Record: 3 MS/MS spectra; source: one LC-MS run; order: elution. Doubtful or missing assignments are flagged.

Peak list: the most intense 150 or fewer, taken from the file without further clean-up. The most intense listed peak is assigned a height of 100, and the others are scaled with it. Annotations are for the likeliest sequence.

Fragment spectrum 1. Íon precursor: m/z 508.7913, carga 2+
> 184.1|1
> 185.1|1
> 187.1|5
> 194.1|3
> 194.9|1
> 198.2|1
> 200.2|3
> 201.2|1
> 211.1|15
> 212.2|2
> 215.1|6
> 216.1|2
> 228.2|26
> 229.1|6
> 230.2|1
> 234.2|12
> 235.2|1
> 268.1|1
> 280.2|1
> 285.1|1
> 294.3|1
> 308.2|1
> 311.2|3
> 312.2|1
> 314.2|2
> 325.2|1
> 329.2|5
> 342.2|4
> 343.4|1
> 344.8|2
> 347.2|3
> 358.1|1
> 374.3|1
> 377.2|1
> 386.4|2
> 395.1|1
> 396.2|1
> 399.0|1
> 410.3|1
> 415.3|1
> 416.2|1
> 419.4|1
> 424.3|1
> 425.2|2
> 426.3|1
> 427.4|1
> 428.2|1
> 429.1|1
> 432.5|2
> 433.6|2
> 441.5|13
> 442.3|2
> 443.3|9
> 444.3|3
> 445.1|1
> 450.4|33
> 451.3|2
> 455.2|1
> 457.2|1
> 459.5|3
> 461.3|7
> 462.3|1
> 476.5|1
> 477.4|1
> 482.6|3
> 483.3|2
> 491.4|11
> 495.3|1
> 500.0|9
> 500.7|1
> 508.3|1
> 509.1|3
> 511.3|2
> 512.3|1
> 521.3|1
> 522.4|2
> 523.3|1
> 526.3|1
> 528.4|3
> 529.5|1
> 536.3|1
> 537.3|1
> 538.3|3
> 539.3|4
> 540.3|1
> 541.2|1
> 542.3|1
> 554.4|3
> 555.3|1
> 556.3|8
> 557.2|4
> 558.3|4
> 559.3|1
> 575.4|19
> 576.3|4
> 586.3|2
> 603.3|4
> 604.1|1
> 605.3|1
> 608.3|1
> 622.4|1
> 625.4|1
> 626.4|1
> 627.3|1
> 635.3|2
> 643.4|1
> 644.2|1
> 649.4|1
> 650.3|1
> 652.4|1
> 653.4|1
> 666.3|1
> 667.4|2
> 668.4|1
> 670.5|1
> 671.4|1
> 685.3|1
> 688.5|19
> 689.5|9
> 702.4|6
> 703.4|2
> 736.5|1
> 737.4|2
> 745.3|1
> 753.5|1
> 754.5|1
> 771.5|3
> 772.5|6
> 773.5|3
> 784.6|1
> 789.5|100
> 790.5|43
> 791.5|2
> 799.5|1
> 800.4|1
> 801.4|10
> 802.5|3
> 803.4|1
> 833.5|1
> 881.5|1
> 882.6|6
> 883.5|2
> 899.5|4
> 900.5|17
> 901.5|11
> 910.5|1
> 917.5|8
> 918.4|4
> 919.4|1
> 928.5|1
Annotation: 200.2 a2; 211.1 b2-NH3; 228.2 b2; 234.2 y2; 311.2 b3-H2O; 347.2 y3; 443.3 y4-H2O; 450.4 y8-H2O^2+; 461.3 y4; 462.3 y4 M+1; 500.0 p-H2O^2+; 538.3 b5-H2O; 539.3 b5-NH3; 540.3 b5-NH3 M+1; 556.3 b5; 575.4 y5; 576.3 y5 M+1; 688.5 y6; 689.5 y6 M+1; 771.5 y7-H2O; 772.5 y7-NH3; 773.5 y7-NH3 M+1; 789.5 y7; 790.5 y7 M+1; 899.5 y8-H2O; 900.5 y8-NH3; 901.5 y8-NH3 M+1; 917.5 y8; 918.4 y8 M+1
Possible identities:
1. VQTLNNISK 98%
Formula: C43H77N13O15
Bond coverage: 7 of 8
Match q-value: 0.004
Order taken from the database: S8-K9

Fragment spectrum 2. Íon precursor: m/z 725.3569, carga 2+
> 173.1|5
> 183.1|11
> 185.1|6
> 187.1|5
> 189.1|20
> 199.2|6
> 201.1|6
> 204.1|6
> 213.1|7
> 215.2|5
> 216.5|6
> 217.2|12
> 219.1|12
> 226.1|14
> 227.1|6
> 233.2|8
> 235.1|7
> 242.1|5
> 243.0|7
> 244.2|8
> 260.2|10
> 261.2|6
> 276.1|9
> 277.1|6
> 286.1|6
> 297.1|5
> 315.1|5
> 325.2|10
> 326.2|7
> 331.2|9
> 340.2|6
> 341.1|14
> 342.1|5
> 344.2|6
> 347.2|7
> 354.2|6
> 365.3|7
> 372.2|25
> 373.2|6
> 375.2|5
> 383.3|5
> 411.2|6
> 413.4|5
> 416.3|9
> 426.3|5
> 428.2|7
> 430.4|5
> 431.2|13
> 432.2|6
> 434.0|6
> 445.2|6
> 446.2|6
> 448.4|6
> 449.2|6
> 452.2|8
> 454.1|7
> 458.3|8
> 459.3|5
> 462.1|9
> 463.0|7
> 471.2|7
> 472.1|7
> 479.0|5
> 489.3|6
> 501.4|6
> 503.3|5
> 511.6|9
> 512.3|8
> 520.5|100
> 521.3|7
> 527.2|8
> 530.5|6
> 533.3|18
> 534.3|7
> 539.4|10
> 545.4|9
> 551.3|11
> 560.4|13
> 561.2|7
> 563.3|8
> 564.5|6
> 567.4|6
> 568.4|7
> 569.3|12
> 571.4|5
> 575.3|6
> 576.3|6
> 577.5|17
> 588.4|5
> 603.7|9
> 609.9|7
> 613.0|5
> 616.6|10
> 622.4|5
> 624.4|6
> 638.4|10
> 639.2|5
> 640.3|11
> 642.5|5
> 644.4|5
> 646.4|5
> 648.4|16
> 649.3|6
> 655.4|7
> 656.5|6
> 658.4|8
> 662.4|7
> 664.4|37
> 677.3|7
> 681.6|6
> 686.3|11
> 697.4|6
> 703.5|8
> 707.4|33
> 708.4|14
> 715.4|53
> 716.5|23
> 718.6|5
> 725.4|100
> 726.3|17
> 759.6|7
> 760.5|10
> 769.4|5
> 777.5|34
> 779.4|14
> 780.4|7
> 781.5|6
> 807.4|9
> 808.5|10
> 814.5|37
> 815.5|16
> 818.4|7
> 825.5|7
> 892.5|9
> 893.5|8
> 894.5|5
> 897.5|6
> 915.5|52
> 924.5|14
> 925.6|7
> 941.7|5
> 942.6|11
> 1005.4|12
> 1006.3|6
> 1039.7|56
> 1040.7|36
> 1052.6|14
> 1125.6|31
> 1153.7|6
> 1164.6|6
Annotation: none made
Possible identities: unknown

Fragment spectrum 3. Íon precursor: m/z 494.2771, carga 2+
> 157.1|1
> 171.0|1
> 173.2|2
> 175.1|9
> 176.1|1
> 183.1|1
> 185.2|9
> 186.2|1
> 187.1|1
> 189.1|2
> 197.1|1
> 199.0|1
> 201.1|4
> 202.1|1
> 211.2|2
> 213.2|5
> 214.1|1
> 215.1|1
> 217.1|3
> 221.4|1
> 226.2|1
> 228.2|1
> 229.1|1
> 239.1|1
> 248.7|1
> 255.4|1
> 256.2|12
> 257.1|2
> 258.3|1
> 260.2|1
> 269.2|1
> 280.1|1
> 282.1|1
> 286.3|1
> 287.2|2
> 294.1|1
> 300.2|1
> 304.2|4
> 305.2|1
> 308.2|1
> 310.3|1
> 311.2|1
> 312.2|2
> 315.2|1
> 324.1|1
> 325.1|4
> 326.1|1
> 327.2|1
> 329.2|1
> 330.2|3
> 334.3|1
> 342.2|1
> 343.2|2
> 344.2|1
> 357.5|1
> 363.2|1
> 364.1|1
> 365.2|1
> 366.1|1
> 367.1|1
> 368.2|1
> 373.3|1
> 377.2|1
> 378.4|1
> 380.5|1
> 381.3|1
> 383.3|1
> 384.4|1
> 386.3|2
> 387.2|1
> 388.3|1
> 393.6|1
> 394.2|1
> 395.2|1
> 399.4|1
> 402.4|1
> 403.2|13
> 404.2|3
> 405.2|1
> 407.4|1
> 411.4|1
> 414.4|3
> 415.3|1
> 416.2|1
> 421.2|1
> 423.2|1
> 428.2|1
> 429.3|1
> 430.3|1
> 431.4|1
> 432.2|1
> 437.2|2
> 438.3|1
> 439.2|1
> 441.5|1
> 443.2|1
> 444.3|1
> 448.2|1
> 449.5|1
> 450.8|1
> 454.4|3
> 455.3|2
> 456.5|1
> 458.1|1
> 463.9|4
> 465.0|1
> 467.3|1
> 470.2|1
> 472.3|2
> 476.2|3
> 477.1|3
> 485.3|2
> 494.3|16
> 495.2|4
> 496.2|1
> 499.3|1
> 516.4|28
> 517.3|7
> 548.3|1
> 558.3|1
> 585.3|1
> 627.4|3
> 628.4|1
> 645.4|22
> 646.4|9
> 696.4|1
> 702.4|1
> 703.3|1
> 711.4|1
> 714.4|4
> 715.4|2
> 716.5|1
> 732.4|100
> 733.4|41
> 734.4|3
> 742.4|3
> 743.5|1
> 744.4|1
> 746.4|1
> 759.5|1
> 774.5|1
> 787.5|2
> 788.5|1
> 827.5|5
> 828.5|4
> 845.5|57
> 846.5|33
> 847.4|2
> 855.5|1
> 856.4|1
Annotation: 175.1 y1; 256.2 b3; 343.2 a4; 386.3 y3-NH3; 387.2 y3-NH3 M+1; 403.2 y3; 404.2 y3 M+1; 454.4 b5-H2O; 472.3 b5; 485.3 p-H2O^2+; 516.4 y4; 517.3 y4 M+1; 714.4 y6-H2O; 715.4 y6-H2O M+1; 732.4 y6; 733.4 y6 M+1; 827.5 y7-H2O; 845.5 y7; 846.5 y7 M+1
Possible identities:
1. AALDTLIDR 75%
2. something unlisted 25%

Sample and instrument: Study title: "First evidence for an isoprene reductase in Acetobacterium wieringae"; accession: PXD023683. Conditions of this sample: organism: enrichment culture (Acetobacterium wieringae and Comamonas sp.); material: cells; medium: H2/bicarbonate minimal medium; treatment: no isoprene; time: 10 days. The protein sample was treated with trypsin for digestion. Setup: Orbitrap Fusion Lumos, HCD. Low-resolution MS/MS; allow 0.5 m/z on fragment masses.